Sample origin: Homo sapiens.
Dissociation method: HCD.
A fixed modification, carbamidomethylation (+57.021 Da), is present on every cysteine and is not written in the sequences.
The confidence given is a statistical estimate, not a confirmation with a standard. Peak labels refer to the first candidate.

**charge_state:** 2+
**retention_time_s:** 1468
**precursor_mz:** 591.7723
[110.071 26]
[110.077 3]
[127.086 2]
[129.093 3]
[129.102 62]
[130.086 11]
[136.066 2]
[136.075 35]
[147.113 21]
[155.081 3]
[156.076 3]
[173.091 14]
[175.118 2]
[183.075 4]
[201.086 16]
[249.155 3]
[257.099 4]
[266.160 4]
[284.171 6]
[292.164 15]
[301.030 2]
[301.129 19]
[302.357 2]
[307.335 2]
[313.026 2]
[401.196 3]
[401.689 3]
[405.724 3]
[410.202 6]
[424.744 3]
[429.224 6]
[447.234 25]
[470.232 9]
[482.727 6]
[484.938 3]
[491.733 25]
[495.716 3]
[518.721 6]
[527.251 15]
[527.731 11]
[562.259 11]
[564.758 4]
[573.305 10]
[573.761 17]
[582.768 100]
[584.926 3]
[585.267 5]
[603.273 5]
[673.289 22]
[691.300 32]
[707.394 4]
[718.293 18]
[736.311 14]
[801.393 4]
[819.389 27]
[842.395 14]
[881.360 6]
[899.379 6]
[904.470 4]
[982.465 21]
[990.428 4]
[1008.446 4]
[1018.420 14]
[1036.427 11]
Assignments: 147.113 y(1) +K, 284.171 y(2) +H, 447.234 y(3) +Y, 562.259 y(4) +D, 691.300 y(5) +E, 819.389 y(6) +K, 410.202 y(6)²⁺, 982.465 y(7) +Y, 491.733 y(7)²⁺, 527.251 y(8)²⁺ +A, 201.086 b(2) +EA, 736.311 b(6), 899.379 b(7) +Y, 1036.427 b(8) +H, 518.721 b(8)²⁺, 129.102 y(1)-H2O, 130.086 y(1)-NH3, 266.160 y(2)-H2O, 429.224 y(3)-H2O, 673.289 y(5)-H2O, 801.393 y(6)-H2O, 401.196 y(6)-H2O²⁺, 401.689 y(6)-NH3²⁺, 482.727 y(7)-H2O²⁺, 183.075 b(2)-H2O, 603.273 b(5)-H2O, 718.293 b(6)-H2O, 881.360 b(7)-H2O, 1018.420 b(8)-H2O, 173.091 a(2), 582.768 precursor-H2O²⁺, 292.164 internal YK, 301.129 internal YH, 110.071 immonium H, 136.075 immonium Y
Proposed peptide: EAYKEDYHK 99%
Chemical formula: C53H75N13O18
Explained intensity: 82%
Source protein: Annexin A6 (ANXA6, P08133)
Residues: 475-483
Measured neutral mass: 1181.530 Da
Order taken from the database: none